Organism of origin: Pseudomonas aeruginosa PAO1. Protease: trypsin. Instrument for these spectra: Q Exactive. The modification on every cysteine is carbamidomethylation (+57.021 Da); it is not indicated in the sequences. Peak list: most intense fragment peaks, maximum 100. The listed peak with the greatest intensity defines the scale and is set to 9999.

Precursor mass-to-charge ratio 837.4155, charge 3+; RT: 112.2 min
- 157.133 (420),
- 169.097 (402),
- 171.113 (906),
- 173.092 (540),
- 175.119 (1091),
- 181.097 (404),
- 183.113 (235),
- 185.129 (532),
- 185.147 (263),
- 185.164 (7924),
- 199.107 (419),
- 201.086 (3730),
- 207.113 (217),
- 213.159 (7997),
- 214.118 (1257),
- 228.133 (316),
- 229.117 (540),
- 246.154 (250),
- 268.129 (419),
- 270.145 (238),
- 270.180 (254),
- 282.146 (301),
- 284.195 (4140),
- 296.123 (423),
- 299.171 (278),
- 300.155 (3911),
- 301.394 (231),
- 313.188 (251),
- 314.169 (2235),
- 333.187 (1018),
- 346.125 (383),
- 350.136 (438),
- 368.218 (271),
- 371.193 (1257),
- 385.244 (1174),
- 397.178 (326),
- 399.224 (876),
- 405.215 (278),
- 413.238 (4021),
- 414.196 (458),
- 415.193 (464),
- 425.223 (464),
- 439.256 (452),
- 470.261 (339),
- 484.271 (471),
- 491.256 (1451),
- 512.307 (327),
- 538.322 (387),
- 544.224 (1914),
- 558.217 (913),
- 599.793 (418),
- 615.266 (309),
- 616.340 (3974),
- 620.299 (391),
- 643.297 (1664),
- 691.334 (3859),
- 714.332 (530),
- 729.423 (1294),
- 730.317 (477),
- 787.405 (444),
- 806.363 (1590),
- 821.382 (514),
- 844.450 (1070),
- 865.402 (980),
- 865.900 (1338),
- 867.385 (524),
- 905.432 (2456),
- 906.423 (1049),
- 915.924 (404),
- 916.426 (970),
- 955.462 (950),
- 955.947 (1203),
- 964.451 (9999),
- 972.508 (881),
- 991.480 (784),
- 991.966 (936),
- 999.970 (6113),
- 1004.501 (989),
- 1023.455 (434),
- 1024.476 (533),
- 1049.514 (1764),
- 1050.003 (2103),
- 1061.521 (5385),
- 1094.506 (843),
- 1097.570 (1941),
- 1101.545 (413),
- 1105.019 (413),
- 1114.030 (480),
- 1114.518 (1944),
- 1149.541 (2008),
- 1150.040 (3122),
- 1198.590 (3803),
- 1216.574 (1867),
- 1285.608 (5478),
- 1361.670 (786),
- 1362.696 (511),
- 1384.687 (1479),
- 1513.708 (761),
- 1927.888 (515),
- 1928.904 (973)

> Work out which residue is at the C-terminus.
Residue: arginine (R).

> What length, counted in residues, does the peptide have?
24 residues.

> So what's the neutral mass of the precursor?
A neutral mass of 2509.225 Da follows from (m/z − 1.00728) × 3.

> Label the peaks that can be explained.
internal LA-CO 157.133 | internal AP 169.097 | internal VA 171.113 | internal AE-CO 173.092 | y1 175.119 | internal PT-H2O 181.097 | internal LA 185.129 | a2 185.164 | internal PT 199.107 | internal AE 201.086 | b2 213.159 | internal EV 229.117 | internal APT 270.145 | internal AEV-H2O 282.146 | b3 284.195 | internal AEV 300.155 | internal LAE 314.169 | internal SEE 346.125 | internal AEVA 371.193 | a4 385.244 | b4 413.238 | y4 491.256 | b5 512.307 | internal PTSEE 544.224 | y11²⁺ 599.793 | y5 620.299 | internal PTSEEV 643.297 | y6 691.334 | y7 806.363 | y16²⁺ 865.402 | y16²⁺ M+1 865.900 | y8 905.432 | y17²⁺ 915.924 | y18-NH3²⁺ 955.947 | y18²⁺ 964.451 | y19²⁺ 999.970 | y9 1004.501 | y20²⁺ 1049.514 | y10 1061.521 | y21-H2O²⁺ 1105.019 | y21²⁺ 1114.030 | y22²⁺ 1149.541 | y22²⁺ M+1 1150.040 | y11 1198.590 | y12 1285.608 | y13 1384.687 | y14 1513.708 | y18 1927.888 | y18 M+1 1928.904

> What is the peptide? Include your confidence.
VLAEVAPTSEEVSHGVVDAETQSR - 99%

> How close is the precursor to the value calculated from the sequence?
The theoretical value, m/z 837.4172, yields a relative error of -2.0 ppm.